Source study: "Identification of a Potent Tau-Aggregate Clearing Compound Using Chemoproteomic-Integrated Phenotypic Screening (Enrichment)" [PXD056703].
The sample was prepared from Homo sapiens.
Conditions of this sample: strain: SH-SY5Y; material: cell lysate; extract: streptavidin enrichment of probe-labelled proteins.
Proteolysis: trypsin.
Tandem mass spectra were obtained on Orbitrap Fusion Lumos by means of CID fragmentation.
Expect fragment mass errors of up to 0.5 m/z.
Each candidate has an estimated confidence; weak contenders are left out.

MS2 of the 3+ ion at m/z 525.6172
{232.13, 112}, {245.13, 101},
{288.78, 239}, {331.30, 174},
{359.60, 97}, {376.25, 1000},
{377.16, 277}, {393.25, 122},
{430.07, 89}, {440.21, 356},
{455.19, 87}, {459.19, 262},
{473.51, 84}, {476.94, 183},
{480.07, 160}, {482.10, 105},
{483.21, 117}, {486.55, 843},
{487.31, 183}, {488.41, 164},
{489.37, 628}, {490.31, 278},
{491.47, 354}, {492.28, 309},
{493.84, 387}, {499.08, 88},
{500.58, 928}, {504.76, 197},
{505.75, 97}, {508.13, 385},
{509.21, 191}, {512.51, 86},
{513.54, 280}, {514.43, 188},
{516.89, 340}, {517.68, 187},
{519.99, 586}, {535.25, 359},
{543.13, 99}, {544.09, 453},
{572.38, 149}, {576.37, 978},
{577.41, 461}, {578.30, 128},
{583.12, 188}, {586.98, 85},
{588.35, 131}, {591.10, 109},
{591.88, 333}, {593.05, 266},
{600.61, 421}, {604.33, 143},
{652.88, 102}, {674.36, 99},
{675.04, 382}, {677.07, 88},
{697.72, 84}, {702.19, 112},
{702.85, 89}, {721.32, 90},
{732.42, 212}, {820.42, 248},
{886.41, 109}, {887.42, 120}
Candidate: LNYEHDNISLK[TMT6plex]
Estimated confidence: very high
Theoretical neutral mass: 1573.8303 Da | Precursor mass error: -0.3 ppm | Intensity explained: 35% | Bonds covered: 5 of 10 | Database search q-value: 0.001 | Organism: Homo sapiens | Order taken from the database: L1-N2, Y3-N7
Fragment annotation: 376.25: y1, 377.16: y1 isotope, 489.37: y2, 490.31: y2 isotope, 500.58: b8^2+, 544.09: b9^2+, 576.37: y3, 577.41: y3 isotope, 600.61: b10^2+, 674.36: y9^2+, 886.41: b7